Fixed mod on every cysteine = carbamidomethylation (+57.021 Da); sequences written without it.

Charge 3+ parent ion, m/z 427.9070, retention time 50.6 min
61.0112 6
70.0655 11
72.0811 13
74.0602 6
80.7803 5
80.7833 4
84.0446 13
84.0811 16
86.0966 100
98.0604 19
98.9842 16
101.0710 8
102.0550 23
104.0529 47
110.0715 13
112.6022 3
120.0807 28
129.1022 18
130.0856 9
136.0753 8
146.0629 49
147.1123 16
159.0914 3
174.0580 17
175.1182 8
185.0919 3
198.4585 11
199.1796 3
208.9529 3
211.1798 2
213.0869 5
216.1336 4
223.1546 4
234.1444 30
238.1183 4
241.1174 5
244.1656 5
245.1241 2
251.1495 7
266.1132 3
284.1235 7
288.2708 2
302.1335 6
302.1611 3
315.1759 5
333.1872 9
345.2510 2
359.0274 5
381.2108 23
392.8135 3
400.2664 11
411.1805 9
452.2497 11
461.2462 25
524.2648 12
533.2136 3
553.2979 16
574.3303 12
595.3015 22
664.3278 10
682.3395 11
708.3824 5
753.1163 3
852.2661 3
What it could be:
1. HLCIALLQASR	very high
Modified residues: only the fixed ones
Calculated monoisotopic mass: 1280.7023 Da
Explained intensity: 33%
Bonds covered: 8 of 10
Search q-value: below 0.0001
Protein match: Annexin (G4VI62)
Location: 162-172
Order not shown by the fragments: H1-L2, A9-S10
What each peak is:
61.0112 6 unassigned
70.0655 11 unassigned
72.0811 13 unassigned
74.0602 6 unassigned
80.7803 5 unassigned
80.7833 4 unassigned
84.0446 13 imm. Q-NH3
84.0811 16 unassigned
86.0966 100 imm. L/I
98.0604 19 unassigned
98.9842 16 unassigned
101.0710 8 imm. Q
102.0550 23 unassigned
104.0529 47 unassigned
110.0715 13 imm. H
112.6022 3 unassigned
120.0807 28 unassigned
129.1022 18 unassigned
130.0856 9 unassigned
136.0753 8 unassigned
146.0629 49 unassigned
147.1123 16 unassigned
159.0914 3 unassigned
174.0580 17 unassigned
175.1182 8 y(1)
185.0919 3 unassigned
198.4585 11 unassigned
199.1796 3 unassigned
208.9529 3 unassigned
211.1798 2 unassigned
213.0869 5 unassigned
216.1336 4 unassigned
223.1546 4 a(2)
234.1444 30 unassigned
238.1183 4 unassigned
241.1174 5 unassigned
244.1656 5 unassigned
245.1241 2 y(2)-NH3
251.1495 7 b(2)
266.1132 3 unassigned
284.1235 7 unassigned
288.2708 2 unassigned
302.1335 6 unassigned
302.1611 3 unassigned
315.1759 5 y(3)-H2O
333.1872 9 y(3)
345.2510 2 unassigned
359.0274 5 unassigned
381.2108 23 unassigned
392.8135 3 unassigned
400.2664 11 unassigned
411.1805 9 b(3)
452.2497 11 unassigned
461.2462 25 y(4)
524.2648 12 b(4)
533.2136 3 unassigned
553.2979 16 unassigned
574.3303 12 y(5)
595.3015 22 b(5)
664.3278 10 unassigned
682.3395 11 unassigned
708.3824 5 b(6)
753.1163 3 unassigned
852.2661 3 unassigned

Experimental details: Taxon: Schistosoma mansoni. Conditions of this sample: material: esophageal fragment of adult worm; time: adult, 45 days after mouse infection. Digestion: trypsin. Run on Q Exactive HF.